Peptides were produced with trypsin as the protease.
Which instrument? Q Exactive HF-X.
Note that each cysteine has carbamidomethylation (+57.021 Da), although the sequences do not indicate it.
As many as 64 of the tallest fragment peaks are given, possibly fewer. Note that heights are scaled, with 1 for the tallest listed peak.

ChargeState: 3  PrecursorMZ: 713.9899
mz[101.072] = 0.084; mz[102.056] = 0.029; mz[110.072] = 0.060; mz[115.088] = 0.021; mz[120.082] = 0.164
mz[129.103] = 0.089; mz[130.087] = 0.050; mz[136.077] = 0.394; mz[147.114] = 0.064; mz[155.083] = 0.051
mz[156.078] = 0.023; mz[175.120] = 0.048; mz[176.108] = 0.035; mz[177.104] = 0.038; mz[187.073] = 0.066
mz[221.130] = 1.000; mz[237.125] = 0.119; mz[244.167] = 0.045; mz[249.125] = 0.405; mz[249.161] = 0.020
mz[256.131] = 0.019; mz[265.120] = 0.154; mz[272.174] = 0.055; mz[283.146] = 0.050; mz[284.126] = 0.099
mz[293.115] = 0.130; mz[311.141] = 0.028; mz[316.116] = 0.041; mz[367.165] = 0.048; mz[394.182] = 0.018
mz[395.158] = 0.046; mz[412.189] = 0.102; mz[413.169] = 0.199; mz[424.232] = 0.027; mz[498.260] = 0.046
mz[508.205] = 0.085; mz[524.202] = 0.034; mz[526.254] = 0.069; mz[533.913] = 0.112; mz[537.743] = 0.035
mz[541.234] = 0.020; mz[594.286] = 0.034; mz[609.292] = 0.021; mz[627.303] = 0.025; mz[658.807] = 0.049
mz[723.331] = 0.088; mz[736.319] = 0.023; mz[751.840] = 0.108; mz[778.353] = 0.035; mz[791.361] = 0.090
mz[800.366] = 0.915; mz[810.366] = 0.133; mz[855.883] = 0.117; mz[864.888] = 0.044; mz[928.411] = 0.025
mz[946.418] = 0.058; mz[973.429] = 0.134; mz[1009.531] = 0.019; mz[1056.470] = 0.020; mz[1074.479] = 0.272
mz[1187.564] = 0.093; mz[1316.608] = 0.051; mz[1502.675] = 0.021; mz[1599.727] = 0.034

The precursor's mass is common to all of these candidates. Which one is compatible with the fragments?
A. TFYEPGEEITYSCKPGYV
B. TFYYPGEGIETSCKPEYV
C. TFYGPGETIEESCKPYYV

Answer: A
The b and y ion matches total 18 for A, 4 for B and 6 for C.

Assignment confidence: confident, 99%
Assigned peaks: 221.130 a2+; 800.366 y14++; 249.125 b2+; 136.077 Y immonium; 1074.479 y9+; 120.082 F immonium; 973.429 y8+; 810.366 y7+; 855.883 y15-H2O++; 751.840 y13++; 412.189 b3+; 1187.564 y10+; 791.361 y14-H2O++; 723.331 y12++; 946.418 y16++; 1316.608 y11+; 658.807 y11++; 864.888 y15++; 537.743 y9++; 594.286 y10++; 1599.727 y14+; 1502.675 y13+; 541.234 b4+; 1056.470 y9-H2O+